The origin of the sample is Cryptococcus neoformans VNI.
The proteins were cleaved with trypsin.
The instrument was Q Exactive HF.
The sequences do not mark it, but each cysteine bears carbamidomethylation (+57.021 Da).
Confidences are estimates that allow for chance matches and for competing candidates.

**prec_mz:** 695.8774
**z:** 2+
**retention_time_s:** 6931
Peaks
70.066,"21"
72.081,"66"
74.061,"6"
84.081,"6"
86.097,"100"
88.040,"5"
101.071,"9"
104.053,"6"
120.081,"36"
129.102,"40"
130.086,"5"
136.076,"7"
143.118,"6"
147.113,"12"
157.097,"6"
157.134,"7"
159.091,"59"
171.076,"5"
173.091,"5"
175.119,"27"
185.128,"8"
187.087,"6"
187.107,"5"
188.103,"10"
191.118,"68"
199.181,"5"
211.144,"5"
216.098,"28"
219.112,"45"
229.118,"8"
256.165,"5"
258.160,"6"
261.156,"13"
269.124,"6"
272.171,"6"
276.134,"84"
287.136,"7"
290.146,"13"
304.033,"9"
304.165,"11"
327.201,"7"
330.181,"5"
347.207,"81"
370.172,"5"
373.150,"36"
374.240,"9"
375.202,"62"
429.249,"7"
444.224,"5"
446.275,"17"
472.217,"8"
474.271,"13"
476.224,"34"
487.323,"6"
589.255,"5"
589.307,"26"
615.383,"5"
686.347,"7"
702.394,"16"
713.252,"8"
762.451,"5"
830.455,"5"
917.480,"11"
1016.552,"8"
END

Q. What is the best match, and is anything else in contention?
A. AFGVVSQLIWDR
How sure: near certain, 99%

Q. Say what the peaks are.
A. immonium V at 72.081; immonium L/I at 86.097; immonium D at 88.040; immonium Q at 101.071; immonium F at 120.081; internal GV-CO at 129.102; internal GV at 157.097; immonium W at 159.091; y(1)+ at 175.119; internal VS at 187.107; a(2)+ at 191.118; b(2)+ at 219.112; internal GVV at 256.165; b(3)+ at 276.134; y(2)+ at 290.146; internal FGV at 304.165; a(4)+ at 347.207; b(4)+ at 375.202; a(5)+ at 446.275; b(5)+ at 474.271; y(3)+ at 476.224; y(4)+ at 589.307; y(5)+ at 702.394; y(6)+ at 830.455; y(7)+ at 917.480; y(8)+ at 1016.552
Probably mixed in: NTATQLFQLLNK, 2+, precursor 695.89. Ions: y(1)+ at 147.113; b(2)+ at 216.098; y(2)+ at 261.156; b(3)+ at 287.136; y(3)+ at 374.240; y(4)+ at 487.323; y(5)+ at 615.383; y(6)+ at 762.451